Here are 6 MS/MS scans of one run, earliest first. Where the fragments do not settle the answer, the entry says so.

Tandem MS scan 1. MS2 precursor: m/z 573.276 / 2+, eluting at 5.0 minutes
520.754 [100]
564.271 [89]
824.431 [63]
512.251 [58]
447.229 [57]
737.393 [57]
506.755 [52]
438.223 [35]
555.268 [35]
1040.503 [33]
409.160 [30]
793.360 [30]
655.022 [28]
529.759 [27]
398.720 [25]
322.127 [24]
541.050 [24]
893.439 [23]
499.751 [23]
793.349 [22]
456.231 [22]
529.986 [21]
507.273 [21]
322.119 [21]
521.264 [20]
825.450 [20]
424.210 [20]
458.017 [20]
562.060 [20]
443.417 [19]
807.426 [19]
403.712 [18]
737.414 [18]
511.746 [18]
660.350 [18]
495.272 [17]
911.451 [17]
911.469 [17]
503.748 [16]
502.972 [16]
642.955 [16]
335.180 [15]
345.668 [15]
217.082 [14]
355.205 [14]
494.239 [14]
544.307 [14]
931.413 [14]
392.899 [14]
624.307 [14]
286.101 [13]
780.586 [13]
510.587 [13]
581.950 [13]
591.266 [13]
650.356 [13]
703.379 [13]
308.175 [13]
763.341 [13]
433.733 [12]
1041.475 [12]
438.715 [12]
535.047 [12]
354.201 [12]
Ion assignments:
520.754  b10^2
564.271  prec-H2O^2
824.431  b8
512.251  b10-NH3^2
447.229  b9-H2O^2
737.393  b7
1040.503  b10
409.160  y4
793.360  y8
529.759  y10^2
322.127  y3
893.439  b9-H2O
456.231  b9^2
403.712  b8-H2O^2
511.746  b10-H2O^2
911.451  b9
335.180  b3-H2O
217.082  y2-H2O
624.307  b6
591.266  y6-H2O
1041.475  y10-NH3
Leading candidate: SKHPSSISSES, probability 99%
Calculated monoisotopic mass: 1144.5360 Da | Intensity explained: 48% | Cleavages seen: 7 of 10

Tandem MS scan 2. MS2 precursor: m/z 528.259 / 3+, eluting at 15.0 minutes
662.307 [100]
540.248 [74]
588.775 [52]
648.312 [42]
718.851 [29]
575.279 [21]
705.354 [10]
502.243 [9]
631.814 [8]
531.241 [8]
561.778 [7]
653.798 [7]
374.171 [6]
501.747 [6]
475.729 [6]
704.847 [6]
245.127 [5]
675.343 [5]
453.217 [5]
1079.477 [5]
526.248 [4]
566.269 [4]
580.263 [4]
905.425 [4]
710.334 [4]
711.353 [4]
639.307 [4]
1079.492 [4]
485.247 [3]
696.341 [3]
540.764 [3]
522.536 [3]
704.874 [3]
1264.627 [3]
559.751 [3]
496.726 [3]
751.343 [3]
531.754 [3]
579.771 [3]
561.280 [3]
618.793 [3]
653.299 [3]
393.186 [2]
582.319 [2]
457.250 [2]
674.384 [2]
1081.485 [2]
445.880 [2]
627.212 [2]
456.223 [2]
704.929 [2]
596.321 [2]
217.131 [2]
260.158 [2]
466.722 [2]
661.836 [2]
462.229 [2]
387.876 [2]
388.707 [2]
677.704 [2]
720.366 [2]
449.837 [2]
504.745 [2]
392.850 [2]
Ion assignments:
662.307  b12^2
540.248  b10^2
588.775  b11^2
718.851  b13^2
531.241  b10-H2O^2
653.798  b12-NH3^2
374.171  internal-EPF
475.729  b9^2
704.847  y12^2
245.127  internal-PF
580.263  b11-NH3^2
710.334  b13-NH3^2
1079.492  b10
485.247  b5
696.341  y12-NH3^2
540.764  y9-H2O^2
751.343  b7
579.771  b11-H2O^2
653.299  b12-H2O^2
457.250  a5
1081.485  y9-NH3
260.158  y2
466.722  b9-H2O^2
Leading candidate: SSPGRHEAQEPFLQ, probability 99%
Calculated monoisotopic mass: 1581.7536 Da | Intensity explained: 62% | Cleavages seen: 8 of 13

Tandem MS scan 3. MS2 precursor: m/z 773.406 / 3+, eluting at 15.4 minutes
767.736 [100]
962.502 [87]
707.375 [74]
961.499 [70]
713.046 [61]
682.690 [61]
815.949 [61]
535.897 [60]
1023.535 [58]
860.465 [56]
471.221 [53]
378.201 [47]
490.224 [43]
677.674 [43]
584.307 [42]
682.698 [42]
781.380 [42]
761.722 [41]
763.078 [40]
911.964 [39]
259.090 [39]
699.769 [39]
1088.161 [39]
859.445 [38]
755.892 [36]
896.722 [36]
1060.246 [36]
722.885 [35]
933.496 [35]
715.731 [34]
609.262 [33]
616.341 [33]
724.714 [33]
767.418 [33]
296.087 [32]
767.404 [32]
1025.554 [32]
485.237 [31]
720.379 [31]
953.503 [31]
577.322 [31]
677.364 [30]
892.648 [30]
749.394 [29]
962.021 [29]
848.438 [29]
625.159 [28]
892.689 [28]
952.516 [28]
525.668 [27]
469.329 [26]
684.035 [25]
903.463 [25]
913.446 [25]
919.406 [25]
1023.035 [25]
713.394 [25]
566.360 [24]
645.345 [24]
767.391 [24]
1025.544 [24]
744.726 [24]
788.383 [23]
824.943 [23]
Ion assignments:
767.736  prec-NH3^3
962.502  b9-H2O
961.499  b19^2
1023.535  y19^2 13C
471.221  b5-H2O
584.307  b6-H2O
911.964  b18^2
767.404  prec-H2O^3
1025.554  b20^2
577.322  y11^2
903.463  b18-NH3^2
1023.035  y19^2
713.394  b7-NH3
Leading candidate: SSVSQIKSYGQLKSGGSQVKSY, probability 60%

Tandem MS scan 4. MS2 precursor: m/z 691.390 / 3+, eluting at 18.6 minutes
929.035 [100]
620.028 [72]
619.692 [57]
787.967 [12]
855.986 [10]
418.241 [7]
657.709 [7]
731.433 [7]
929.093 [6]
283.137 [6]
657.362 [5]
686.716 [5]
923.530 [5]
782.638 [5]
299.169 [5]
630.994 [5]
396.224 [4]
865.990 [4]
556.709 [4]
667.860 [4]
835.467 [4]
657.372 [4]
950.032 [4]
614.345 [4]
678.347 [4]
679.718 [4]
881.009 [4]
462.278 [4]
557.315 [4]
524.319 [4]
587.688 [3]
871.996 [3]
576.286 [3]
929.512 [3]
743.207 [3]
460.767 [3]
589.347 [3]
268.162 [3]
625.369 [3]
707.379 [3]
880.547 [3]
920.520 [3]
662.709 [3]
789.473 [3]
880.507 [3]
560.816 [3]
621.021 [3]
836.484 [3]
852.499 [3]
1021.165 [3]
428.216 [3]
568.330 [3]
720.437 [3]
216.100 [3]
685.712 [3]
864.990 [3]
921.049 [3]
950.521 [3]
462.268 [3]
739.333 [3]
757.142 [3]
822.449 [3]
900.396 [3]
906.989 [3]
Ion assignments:
929.035  y17^2
620.028  y17^3 13C
619.692  y17^3
787.967  y14^2
418.241  y7^2
731.433  y13^2
396.224  internal-PGQL
835.467  y7
881.009  y16^2 13C
524.319  internal-PGQLK
871.996  y16-NH3^2
625.369  internal-PGQLKT
707.379  y6
920.520  y17-NH3^2
880.507  y16^2
560.816  b11-H2O^2
216.100  b2
685.712  prec-NH3^3
822.449  b8-H2O
906.989  b17^2
Leading candidate: SQPGQLKTIGQVKSQTMLK, probability 90%
Calculated monoisotopic mass: 2071.1460 Da | Intensity explained: 64% | Cleavages seen: 7 of 18

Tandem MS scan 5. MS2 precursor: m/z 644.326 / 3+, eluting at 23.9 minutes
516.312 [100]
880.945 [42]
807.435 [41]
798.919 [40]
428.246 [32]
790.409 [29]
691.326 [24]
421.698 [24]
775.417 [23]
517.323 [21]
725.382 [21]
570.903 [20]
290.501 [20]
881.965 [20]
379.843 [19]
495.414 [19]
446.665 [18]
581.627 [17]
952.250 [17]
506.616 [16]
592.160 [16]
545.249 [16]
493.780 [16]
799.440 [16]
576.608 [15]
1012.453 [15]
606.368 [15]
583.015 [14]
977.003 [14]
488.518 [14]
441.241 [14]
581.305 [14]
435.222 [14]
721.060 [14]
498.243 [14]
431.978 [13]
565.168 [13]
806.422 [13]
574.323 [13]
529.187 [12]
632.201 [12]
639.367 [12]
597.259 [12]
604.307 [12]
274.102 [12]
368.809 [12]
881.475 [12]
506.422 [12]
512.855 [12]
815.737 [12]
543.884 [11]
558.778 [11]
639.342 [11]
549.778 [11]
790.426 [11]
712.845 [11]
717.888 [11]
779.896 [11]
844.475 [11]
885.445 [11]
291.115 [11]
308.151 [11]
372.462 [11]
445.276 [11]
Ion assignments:
516.312  y5
807.435  y7
798.919  y15^2
428.246  y4-NH3
790.409  y7-NH3
725.382  y14^2
441.241  internal-QAQL
445.276  y4
Leading candidate: GNYFTKGGADLYQAQLKG, probability 90%
Calculated monoisotopic mass: 1929.9585 Da | Intensity explained: 26% | Cleavages seen: 5 of 17

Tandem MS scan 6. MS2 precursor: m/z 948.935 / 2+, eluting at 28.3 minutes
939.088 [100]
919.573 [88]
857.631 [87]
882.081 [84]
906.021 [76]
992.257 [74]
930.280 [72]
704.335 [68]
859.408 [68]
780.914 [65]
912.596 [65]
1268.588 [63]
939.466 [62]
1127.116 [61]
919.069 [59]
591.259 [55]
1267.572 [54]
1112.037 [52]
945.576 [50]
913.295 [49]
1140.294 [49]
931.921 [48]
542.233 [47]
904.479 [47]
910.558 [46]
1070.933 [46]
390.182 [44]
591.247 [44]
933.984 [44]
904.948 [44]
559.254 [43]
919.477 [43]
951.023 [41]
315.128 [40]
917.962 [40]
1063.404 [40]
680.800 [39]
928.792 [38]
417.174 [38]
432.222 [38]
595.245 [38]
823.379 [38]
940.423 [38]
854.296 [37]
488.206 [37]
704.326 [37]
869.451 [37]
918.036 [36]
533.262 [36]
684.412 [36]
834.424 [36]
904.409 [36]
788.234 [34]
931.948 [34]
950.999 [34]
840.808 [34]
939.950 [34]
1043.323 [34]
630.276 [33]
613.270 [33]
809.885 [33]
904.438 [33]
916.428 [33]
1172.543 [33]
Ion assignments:
704.335  y6
1267.572  y11
390.182  y3
591.247  y5
559.254  b7
417.174  b5
940.423  prec-NH3^2
488.206  b6
939.950  prec-H2O^2
630.276  b8
613.270  b8-NH3
Leading candidate: SGQSGAAASESLFISNHAY, probability 90%
Calculated monoisotopic mass: 1895.8650 Da | Intensity explained: 15% | Cleavages seen: 7 of 18

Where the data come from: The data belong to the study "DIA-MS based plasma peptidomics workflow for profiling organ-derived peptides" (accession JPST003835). In terms of species, the sample is from Mus musculus. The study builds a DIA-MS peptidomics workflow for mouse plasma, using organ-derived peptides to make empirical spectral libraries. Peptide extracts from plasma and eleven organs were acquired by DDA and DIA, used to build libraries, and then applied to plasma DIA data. Sample details: material: muscle; extract: endogenous peptide extract. Digestion enzyme: none used. Measured on timsTOF HT.